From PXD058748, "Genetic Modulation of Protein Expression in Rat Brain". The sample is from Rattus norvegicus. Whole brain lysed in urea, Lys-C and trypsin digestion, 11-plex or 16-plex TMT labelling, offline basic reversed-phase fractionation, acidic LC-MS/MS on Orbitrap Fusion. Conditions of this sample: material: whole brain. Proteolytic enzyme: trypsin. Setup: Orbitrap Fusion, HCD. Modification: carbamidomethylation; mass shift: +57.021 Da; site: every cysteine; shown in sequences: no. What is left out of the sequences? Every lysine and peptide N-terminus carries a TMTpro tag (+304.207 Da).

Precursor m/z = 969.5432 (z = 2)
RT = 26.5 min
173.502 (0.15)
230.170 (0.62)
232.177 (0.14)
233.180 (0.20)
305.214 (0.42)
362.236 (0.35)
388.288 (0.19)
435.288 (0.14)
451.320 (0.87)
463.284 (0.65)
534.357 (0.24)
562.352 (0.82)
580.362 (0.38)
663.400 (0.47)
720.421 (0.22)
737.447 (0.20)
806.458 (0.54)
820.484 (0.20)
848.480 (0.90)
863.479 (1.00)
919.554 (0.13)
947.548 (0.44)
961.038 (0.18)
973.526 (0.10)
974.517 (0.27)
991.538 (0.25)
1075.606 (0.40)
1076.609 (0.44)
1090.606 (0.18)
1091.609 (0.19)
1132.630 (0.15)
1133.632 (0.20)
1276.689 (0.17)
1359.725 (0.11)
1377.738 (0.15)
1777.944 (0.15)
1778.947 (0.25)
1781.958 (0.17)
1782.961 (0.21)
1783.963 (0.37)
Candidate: GTVTGQVQGPEEK
Reliability: 0.99
Runners-up: none found
Matched intensity: 77%
Protein match: Acylphosphatase-2 (Acyp2, P35745)
Protein positions: 44-56
Measured neutral mass: 1937.072 Da
Stretches of unproven order: P10-E11
Fragment matches: 305.21 -> intact tag, 362.24 -> b1+, 435.29 -> a2+, 451.32 -> y1+, 463.28 -> b2+, 534.36 -> a3+, 562.35 -> b3+, 580.36 -> y2+, 663.40 -> b4+, 720.42 -> b5+, 806.46 -> y4+, 820.48 -> a6+, 848.48 -> b6+, 863.48 -> y5+, 919.55 -> a7+, 947.55 -> b7+, 961.04 -> precursor-NH3++, 973.53 -> y6-H2O+, 974.52 -> y6-NH3+, 991.54 -> y6+, 1075.61 -> b8+, 1076.61 -> b8+ 13C, 1090.61 -> y7+, 1091.61 -> y7+ 13C, 1132.63 -> b9+, 1133.63 -> b9+ 13C